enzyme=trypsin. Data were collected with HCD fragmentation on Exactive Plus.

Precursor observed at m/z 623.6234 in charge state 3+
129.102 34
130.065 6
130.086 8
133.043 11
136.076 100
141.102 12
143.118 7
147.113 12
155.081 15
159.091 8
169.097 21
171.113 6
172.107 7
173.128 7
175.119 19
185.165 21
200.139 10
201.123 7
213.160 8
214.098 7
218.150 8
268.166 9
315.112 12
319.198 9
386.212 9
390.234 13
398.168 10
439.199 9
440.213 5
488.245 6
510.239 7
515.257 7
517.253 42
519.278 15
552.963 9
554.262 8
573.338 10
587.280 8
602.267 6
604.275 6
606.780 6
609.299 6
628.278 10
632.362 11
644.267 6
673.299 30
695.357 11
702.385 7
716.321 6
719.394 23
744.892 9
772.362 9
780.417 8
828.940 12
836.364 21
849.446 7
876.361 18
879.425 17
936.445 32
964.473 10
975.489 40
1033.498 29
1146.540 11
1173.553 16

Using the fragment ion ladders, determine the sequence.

Given a precursor m/z of 623.6234 and a charge of 3+, the neutral mass equals 1867.848 Da.

y ions read from the C-terminal end; the starting point is water plus a proton (19.018):
y1 147.113: +128.095 = K
y2 218.150: +71.037 = A
y3 319.198: +101.048 = T
y4 390.234: +71.036 = A
y5 519.278: +129.044 = E
y6 632.362: +113.084 = L/I
y7 719.394: +87.032 = S
y8 879.425: +160.031 = C(+57.02)
y9 936.445: +57.020 = G
y10 1033.498: +97.053 = P
From: last y ion; to: whole peptide (MH+); difference: 835.36 = a stretch of undetermined residues

Take a proton (1.007) as the start and read the b series from the N-terminus:
b ion 439.199: +438.192 = a stretch of undetermined residues
b ion 510.239: +71.040 = A
b ion 673.299: +163.060 = Y
b ion 836.364: +163.065 = Y

Result: [438.192 Da]AYYPGC(+57.02)SLEATAK, incomplete where a mass is shown. L = Leu or Ile.

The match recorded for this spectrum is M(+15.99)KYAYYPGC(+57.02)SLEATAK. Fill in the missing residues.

438.192: M(+15.99)KY, 438.194 by calculation
The whole peptide comes to 1867.848 Da, against 1867.848 measured.

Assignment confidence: 99%
Assignments:
129.102 → y1-H2O
130.086 → y1-NH3
133.043 → imm. C(cam)
136.076 → imm. Y
147.113 → y1
155.081 → int. PG
200.139 → y2-H2O
201.123 → y2-NH3
218.150 → y2
315.112 → int. PGC(+57.02)
319.198 → y3
390.234 → y4
398.168 → int. YAY
439.199 → b3
440.213 → y8++
510.239 → b4
517.253 → y10++
519.278 → y5
609.299 → b5-CH4SO
632.362 → y6
644.267 → int. PGC(+57.02)SLE
673.299 → b5
719.394 → y7
772.362 → b6-CH4SO
836.364 → b6
879.425 → y8
936.445 → y9
1033.498 → y10